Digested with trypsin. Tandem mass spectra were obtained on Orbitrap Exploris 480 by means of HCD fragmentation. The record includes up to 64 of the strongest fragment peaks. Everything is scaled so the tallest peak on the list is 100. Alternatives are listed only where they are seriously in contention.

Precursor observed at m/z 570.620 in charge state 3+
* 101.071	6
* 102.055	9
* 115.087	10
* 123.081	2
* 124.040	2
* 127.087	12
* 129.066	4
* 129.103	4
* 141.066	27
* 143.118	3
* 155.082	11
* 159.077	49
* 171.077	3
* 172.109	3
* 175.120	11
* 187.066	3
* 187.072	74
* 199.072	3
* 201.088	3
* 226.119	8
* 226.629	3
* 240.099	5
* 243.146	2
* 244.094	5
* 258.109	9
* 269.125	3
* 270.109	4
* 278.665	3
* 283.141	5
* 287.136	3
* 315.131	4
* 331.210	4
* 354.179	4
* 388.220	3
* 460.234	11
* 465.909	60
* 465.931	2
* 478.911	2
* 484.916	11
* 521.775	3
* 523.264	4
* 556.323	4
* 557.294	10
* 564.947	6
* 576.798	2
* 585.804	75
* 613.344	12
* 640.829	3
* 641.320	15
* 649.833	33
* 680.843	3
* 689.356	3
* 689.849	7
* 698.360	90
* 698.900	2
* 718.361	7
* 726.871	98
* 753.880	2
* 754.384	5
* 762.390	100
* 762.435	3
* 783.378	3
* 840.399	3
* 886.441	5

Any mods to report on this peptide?
No, there is none to report.

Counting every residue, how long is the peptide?
Peptide length = 18 residues.

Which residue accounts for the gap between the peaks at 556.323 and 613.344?
Here the gap is 57.021, a match for glycine (G) with its residue mass of 57.021.

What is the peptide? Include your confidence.
GEAGPQGARGSEGPQGVR (almost certain)

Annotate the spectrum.
101.071 → immonium Q
102.055 → immonium E
127.087 → int(GP-CO)
129.066 → int(AG)
155.082 → int(GP)
159.077 → a2
175.120 → y1
187.072 → b2
201.088 → int(EA)
226.119 → int(PQ)
240.099 → b3-H2O
258.109 → b3
278.665 → y5++
283.141 → int(GPQ)
287.136 → a4
315.131 → b4
331.210 → y3
354.179 → int(AGPQ)
484.916 → y15+++
521.775 → y10++
556.323 → y5
557.294 → y11++
564.947 → precursor-NH3+++
576.798 → y12-H2O++
585.804 → y12++
613.344 → y6
640.829 → y13-H2O++
641.320 → y13-NH3++
649.833 → y13++
689.356 → y14-H2O++
689.849 → y14-NH3++
698.360 → y14++
718.361 → y15-NH3++
726.871 → y15++
753.880 → y16-NH3++
762.390 → y16++
886.441 → y9